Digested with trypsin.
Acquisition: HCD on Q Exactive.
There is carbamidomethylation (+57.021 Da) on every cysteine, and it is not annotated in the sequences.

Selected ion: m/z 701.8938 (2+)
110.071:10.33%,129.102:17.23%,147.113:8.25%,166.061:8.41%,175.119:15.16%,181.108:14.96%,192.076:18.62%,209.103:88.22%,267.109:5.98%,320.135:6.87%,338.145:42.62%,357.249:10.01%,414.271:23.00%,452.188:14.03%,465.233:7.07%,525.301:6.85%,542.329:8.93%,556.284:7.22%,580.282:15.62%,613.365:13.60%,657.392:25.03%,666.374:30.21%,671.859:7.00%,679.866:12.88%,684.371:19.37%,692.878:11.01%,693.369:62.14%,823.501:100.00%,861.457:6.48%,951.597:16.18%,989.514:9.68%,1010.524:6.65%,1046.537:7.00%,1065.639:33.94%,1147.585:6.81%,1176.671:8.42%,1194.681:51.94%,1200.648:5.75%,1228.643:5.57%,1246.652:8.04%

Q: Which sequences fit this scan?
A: AHENKPLAQGPLK [firm, 99%]

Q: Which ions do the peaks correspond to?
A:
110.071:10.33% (immonium H),129.102:17.23% (y1-H2O),147.113:8.25% (y1),166.061:8.41% (unassigned),175.119:15.16% (unassigned),181.108:14.96% (a2),192.076:18.62% (unassigned),209.103:88.22% (b2),267.109:5.98% (internal HE),320.135:6.87% (b3-H2O),338.145:42.62% (b3),357.249:10.01% (y3),414.271:23.00% (y4),452.188:14.03% (b4),465.233:7.07% (unassigned),525.301:6.85% (y5-NH3),542.329:8.93% (y5),556.284:7.22% (unassigned),580.282:15.62% (b5),613.365:13.60% (y6),657.392:25.03% (unassigned),666.374:30.21% (y12²⁺),671.859:7.00% (unassigned),679.866:12.88% (unassigned),684.371:19.37% (unassigned),692.878:11.01% (unassigned),693.369:62.14% (unassigned),823.501:100.00% (y8),861.457:6.48% (b8),951.597:16.18% (y9),989.514:9.68% (b9),1010.524:6.65% (unassigned),1046.537:7.00% (b10),1065.639:33.94% (y10),1147.585:6.81% (unassigned),1176.671:8.42% (y11-H2O),1194.681:51.94% (y11),1200.648:5.75% (unassigned),1228.643:5.57% (unassigned),1246.652:8.04% (unassigned)

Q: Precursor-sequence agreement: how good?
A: Referenced to the computed m/z of 701.8937, the error is +0.1 ppm.

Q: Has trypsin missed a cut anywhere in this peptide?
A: There are none.

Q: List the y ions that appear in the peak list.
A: y1, y3, y4, y5, y6, y8, y9, y10, y11 and y12.

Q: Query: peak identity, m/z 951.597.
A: The ion y9 accounts for m/z 951.597: the last 9 residues (KPLAQGPLK), charge 1+.